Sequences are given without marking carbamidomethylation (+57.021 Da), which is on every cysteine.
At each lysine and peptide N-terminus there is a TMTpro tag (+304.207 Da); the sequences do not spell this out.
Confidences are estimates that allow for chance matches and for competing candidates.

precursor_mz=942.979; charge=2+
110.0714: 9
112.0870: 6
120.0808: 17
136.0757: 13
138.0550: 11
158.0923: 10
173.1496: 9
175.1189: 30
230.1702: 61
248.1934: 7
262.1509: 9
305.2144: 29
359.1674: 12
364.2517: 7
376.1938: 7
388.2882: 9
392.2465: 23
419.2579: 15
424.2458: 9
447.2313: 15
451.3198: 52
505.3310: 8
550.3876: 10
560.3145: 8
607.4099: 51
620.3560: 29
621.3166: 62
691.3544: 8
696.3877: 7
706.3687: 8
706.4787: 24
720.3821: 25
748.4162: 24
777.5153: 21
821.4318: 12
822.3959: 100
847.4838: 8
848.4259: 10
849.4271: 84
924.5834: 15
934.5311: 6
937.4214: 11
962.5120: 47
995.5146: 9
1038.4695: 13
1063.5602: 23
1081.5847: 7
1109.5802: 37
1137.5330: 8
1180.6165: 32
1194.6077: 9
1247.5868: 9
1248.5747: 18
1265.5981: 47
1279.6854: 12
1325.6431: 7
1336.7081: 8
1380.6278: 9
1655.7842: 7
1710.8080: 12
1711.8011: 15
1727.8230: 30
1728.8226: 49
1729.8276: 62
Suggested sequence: SLDQVTDMMIANSR - 99%
Mods: only the fixed ones
Molecular formula: C71[13C]7H134N20[15N]2O27S2
Calculated monoisotopic mass: 1883.9406 Da
Intensity explained: 36%
Cleavages seen: 13 of 13
Source protein: Partitioning defective 6 homolog beta (PARD6B, Q9BYG5)
Residues: 227-240
Residues whose order the peaks leave open: none
Interpreted peaks:
ion	m/z
y1	175.1189
y2	262.1509
y3	376.1938
y4	447.2313
y5	560.3145
y6	691.3544
y7	822.3959
y8	937.4214
y9	1038.4695
y10	1137.5330
y11	1265.5981
y12	1380.6278
b1	392.2465
b2	505.3310
b3	620.3560
b4	748.4162
b5	847.4838
b7	1063.5602
b8	1194.6077
b9	1325.6431
y1-NH3	158.0923
y3-NH3	359.1674
y11-H2O	1247.5868
y11-NH3	1248.5747
a1	364.2517
immonium R-NH3	112.0870
whole tag	305.2144
Apparently also in the isolation window: NSDVEIFAVGVK (2+, m/z 943.55): y1 451.3198, y2 550.3876, y3 607.4099, b3 621.3166, y4 706.4787, b4 720.3821, y5 777.5153, b5 849.4271, y6 924.5834, b6 962.5120, b7 1109.5802, b8 1180.6165, b9 1279.6854, b10 1336.7081

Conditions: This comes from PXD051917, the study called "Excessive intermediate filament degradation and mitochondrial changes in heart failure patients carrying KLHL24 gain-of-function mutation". The sample comes from Homo sapiens. Peptides were generated by digestion with trypsin. Note that the data were acquired on Orbitrap Exploris 480 with HCD fragmentation.